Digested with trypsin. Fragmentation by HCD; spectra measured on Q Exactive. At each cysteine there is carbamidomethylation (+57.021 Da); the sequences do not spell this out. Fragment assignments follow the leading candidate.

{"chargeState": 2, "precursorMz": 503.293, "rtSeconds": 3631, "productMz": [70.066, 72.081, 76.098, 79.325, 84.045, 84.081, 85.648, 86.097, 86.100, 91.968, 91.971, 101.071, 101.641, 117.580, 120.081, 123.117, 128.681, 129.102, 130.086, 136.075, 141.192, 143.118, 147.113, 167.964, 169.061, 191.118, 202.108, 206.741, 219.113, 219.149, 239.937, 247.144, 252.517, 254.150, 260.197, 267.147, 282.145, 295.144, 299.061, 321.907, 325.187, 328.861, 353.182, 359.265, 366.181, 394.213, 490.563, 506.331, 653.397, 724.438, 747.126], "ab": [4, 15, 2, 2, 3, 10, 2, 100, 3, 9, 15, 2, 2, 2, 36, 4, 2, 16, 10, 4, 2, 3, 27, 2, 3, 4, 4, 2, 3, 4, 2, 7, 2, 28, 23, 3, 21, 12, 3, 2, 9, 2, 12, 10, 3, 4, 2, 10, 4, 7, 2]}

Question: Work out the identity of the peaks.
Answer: {"y1": 147.113, "y2": 260.197, "y3": 359.265, "y4": 506.331, "y5": 653.397, "y6": 724.438, "b2": 169.061, "b3": 282.145, "b4": 353.182, "y1-H2O": 129.102, "y1-NH3": 130.086, "a1": 84.045, "a3": 254.150, "a4": 325.187, "internal AF-CO": 191.118, "internal AF": 219.113, "internal FV-CO": 219.149, "internal FV": 247.144, "internal FF-CO": 267.147, "internal FF": 295.144, "internal AFF": 366.181, "internal FFV": 394.213, "Imm-V": 72.081, "Imm-K-NH3": 84.081, "Imm-L/I": 86.097, "Imm-Q": 101.071, "Imm-F": 120.081}

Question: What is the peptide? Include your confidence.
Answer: (pyro)-QGIAFFVLK (99%)